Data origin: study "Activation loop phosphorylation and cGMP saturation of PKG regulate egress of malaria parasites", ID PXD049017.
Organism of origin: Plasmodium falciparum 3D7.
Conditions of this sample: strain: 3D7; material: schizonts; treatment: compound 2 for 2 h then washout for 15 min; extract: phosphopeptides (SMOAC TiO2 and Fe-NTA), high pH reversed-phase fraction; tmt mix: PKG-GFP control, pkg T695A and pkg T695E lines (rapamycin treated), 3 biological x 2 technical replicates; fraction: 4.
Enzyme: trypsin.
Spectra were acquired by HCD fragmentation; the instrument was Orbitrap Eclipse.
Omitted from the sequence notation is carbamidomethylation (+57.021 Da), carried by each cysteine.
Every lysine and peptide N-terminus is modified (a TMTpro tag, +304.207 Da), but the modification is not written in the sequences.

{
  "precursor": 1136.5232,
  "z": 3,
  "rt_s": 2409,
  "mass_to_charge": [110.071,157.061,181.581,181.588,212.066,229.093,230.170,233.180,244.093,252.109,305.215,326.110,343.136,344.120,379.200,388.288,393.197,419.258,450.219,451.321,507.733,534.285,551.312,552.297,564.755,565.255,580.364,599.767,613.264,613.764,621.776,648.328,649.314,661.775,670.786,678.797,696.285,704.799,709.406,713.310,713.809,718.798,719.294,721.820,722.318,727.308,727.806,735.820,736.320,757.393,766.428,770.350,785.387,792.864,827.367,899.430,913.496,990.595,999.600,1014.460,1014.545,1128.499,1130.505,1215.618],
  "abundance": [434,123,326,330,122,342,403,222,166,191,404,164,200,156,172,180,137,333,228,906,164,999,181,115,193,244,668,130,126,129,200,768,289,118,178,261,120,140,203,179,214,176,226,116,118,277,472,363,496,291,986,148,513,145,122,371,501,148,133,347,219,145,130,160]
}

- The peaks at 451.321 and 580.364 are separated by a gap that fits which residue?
  Subtraction gives 129.043, which matches the residue mass of glutamate (E) (129.043).

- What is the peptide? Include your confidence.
  NDNHNN(+0.98)NNNNISSSSSSSSNTFGEEK
Est. probability: 98%
Next best: nothing close

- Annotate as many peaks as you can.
  534.285 [b2], 766.428 [y4], 451.321 [y1], 648.328 [b3], 580.364 [y2], 785.387 [b4], 913.496 [y5], 736.320 [b10²⁺ isotope], 727.806 [b10-NH3²⁺ isotope], 110.071 [immonium H], 305.215 [whole tag], 899.430 [b5], 735.820 [b10²⁺], 1014.460 [b6], 229.093 [int. NN], 419.258 [b1], 757.393 [a4], 727.308 [b10-NH3²⁺], 678.797 [b9²⁺], 565.255 [b7²⁺ isotope], 450.219 [b5²⁺], 1014.545 [y6], 709.406 [y3], 343.136 [int. NNN], 621.776 [b8²⁺], 564.755 [b7²⁺], 252.109 [int. NH], 507.733 [b6²⁺], 1215.618 [y8], 344.120 [int. NN(+0.98)N], 1128.499 [b7], 393.197 [b4²⁺], 613.764 [b8-NH3²⁺ isotope], 613.264 [b8-NH3²⁺], 827.367 [b12-NH3²⁺]

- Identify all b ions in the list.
  b1, b2, b3, b4, b5, b6, b7, b8, b9 and b10.

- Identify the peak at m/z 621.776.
  The peak at m/z 621.776 is the ion b8²⁺, which here means the first 8 residues (NDNHNNNN), charge 2+.

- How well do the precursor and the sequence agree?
  Calculation gives m/z 1136.5203, hence an error of +2.6 ppm.